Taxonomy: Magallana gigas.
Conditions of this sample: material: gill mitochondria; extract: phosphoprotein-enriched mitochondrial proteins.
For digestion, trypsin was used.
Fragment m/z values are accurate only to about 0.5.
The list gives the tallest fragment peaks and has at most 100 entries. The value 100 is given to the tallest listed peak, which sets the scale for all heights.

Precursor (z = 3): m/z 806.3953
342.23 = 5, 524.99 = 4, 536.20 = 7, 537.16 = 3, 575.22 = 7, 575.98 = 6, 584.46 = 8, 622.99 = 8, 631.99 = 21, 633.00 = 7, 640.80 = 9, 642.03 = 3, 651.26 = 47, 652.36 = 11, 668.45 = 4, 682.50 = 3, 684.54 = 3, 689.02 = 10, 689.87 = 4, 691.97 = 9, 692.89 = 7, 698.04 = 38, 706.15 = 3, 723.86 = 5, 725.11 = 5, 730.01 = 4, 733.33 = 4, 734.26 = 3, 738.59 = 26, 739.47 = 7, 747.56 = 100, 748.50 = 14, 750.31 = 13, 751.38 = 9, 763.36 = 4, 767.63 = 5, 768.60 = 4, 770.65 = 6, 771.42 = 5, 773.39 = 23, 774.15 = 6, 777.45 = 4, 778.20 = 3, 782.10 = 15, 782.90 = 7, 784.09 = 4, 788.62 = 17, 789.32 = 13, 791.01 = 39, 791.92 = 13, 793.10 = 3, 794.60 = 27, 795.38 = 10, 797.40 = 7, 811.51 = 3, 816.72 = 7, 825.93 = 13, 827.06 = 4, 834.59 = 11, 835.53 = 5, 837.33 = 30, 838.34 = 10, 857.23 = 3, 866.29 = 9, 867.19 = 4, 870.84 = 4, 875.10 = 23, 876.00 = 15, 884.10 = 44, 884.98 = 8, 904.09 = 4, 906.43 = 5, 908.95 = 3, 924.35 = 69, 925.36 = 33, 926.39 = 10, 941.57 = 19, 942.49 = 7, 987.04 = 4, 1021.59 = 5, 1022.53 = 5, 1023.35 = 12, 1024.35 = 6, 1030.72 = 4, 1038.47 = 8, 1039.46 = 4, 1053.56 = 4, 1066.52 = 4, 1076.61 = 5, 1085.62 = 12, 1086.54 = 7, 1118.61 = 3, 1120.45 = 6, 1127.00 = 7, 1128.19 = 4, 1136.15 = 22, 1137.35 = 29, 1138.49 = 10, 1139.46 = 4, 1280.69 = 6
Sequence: VLEPKDEPSATLNVSSVDC[Carbamidomethyl]QTK
Reliability: 90%
Alternative assignments: none close
Formula: C101H169N27O39S
Monoisotopic mass: 2416.1792 Da
Precursor mass error: -6.2 ppm
Explained intensity: 64%
Bonds covered: 14 of 21
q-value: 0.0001
Observed mass: 2416.164 Da
Order taken from the database: L2-E3, P4-E7, P8-A10, T11-L12
Fragment annotation: 342.23: b3 | 536.20: y4 | 537.16: y4 13C | 631.99: b12-H2O++ | 640.80: b12++ | 651.26: y5 | 652.36: y5 13C | 689.02: b13-H2O++ | 698.04: b13++ | 738.59: b14-H2O++ | 747.56: b14++ | 750.31: y6 | 773.39: y21+++ | 782.10: b15-H2O++ | 791.01: b15++ | 811.51: b7 | 834.59: b16++ | 837.33: y7 | 838.34: y7 13C | 875.10: b17-H2O++ | 884.10: b17++ | 924.35: y8 | 925.36: y8 13C | 941.57: b18++ | 1021.59: b19++ | 1023.35: y9 | 1024.35: y9 13C | 1038.47: y19++ or a10 | 1066.52: b10 | 1085.62: b20++ | 1120.45: y10-NH3 | 1136.15: b21++ | 1137.35: y10 | 1138.49: y10 13C | 1280.69: b12